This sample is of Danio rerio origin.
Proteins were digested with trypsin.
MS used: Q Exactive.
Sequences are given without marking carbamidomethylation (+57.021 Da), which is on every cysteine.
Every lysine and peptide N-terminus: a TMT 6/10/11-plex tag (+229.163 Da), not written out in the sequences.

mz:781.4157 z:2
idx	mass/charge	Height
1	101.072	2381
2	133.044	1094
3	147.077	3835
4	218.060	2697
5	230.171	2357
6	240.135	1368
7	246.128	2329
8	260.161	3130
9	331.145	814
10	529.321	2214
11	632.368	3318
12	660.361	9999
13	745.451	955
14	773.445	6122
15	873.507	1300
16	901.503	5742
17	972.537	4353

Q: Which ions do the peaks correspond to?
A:
147.08  y1 +Q
260.16  y2 +L
529.32  b3 +LEG
660.36  b4 +M
773.45  b5 +L
901.50  b6 +Q
972.54  b7 +A
632.37  a4
745.45  a5
873.51  a6
218.06  internal GC
331.15  internal IGC
101.07  immonium Q
133.04  immonium C(cam)
230.17  intact tag

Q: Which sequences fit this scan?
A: LEGMLQAIGCLQ
Confidence: firm
Also possible: n/a

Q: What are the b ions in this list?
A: b3, b4, b5, b6 and b7.